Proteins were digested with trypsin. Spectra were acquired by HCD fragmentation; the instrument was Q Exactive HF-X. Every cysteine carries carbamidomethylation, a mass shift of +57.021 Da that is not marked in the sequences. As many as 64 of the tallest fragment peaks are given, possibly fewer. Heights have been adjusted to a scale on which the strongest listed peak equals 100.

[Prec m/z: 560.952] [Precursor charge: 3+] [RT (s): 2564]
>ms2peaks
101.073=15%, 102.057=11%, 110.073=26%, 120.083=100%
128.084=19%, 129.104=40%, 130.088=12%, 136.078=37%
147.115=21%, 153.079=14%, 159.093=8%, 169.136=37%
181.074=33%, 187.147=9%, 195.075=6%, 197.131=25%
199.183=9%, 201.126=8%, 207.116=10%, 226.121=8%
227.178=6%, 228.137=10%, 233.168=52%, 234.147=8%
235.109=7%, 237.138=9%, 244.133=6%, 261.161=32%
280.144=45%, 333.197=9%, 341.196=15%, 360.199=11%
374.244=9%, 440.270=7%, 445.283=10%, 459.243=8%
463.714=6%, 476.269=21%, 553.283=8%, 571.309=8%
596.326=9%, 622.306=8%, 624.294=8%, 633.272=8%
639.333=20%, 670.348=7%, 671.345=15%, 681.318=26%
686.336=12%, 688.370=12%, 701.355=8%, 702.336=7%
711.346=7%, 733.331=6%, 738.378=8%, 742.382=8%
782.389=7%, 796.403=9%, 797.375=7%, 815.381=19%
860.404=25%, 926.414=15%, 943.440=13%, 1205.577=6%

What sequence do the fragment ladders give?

The precursor is at m/z 560.952, its charge is 3+, and its neutral mass is 1679.834 Da.

y ladder as read from the C-terminus, with water plus a proton (19.018) as the base:
y1 147.115: +128.097 = K
y3 341.196: +194.081 = possibly G + H (order not shown)
y4 440.270: +99.074 = V
y5 571.309: +131.039 = M
y6 686.336: +115.027 = D
y7 815.381: +129.045 = E
y8 943.440: +128.059 = Q
y10 1205.577: +262.137 = possibly V + Y (order not shown)
Last y ion to MH+: 475.26 = unidentified residues

b series | from N-terminus | start H+ (1.007):
b1 181.074: +180.067 = H with the terminal +43.01
b2 280.144: +99.070 = V
b4 476.269: +196.125 = possibly P + V (order not shown)
b5 639.333: +163.064 = Y

The complement of y 943.440 lies 99.08 from b 639.333: V

These singly charged ions give only part of the sequence: [+43.0058]-HV[196.125 Da]YVQEDMV[194.081 Da]K.

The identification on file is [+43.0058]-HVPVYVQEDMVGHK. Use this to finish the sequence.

The gap of 196.125 is PV, calculated 196.121.
The gap of 194.081 is GH, calculated 194.080.
Total: 1679.809 Da calculated, 1679.834 Da from the precursor.

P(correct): 85%
Assigned peaks: 280.144 (b2), 129.104 (y1-H2O), 136.078 (imm Y), 181.074 (b1), 110.073 (imm H), 147.115 (y1), 476.269 (b4), 639.333 (b5), 815.381 (y7), 926.414 (y8-NH3), 341.196 (y3), 101.073 (imm Q), 153.079 (a1), 943.440 (y8), 686.336 (y6), 130.088 (y1-NH3), 102.057 (imm E), 360.199 (PVY internal), 571.309 (y5), 701.355 (y12 2+), 742.382 (y13-NH3 2+), 797.375 (y7-H2O), 440.270 (y4), 1205.577 (y10), 463.714 (y8-NH3 2+)